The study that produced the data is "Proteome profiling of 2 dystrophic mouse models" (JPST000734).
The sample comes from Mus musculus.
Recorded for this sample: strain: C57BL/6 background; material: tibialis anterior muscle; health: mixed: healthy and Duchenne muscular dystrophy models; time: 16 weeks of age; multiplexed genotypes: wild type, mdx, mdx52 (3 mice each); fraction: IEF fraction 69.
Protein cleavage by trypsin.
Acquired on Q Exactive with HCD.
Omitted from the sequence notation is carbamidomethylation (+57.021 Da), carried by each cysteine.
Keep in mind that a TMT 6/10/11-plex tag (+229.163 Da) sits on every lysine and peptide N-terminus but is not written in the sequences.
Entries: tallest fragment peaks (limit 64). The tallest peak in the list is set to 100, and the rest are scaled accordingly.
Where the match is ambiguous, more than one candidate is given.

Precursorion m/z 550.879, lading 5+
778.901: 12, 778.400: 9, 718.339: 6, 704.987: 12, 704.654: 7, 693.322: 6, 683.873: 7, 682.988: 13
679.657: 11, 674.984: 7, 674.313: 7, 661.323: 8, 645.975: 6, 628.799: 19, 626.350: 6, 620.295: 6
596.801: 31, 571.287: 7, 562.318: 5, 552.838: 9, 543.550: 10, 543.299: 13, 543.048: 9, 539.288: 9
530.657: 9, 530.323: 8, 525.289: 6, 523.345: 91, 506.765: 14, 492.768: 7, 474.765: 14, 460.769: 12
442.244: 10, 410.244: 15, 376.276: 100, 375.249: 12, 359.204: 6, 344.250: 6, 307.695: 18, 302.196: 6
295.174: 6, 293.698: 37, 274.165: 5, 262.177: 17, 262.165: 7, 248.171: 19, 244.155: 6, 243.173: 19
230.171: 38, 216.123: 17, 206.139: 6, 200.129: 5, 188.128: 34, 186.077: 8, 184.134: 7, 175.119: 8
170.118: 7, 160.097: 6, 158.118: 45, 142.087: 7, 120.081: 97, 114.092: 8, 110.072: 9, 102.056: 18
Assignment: RHM(+15.99)VNEEDENQDRETVFK - 0.99
Modifications: oxidation on M3
Formula: C109[13C]8H186N32[15N]2O40S
Calculated mass: 2749.3495 Da
Cleavages seen: 10 of 17
Protein: Nexilin (Nexn, Q7TPW1)
Residues: 217-234
Taxon: Mus musculus
Order not shown by the fragments: R1-V4, D12-V16
Fragment ions: y1 = 376.276, y2 = 523.345, y2^2 = 262.177, y7^2 = 562.318, y8^2 = 626.350, y14^3 = 661.323, b5^2 = 442.244, b6^2 = 506.765, b7^2 = 571.287, b8^2 = 628.799, b9^2 = 693.322, Imm-E = 102.056, Imm-H = 110.072, Imm-F = 120.081, whole tag = 230.171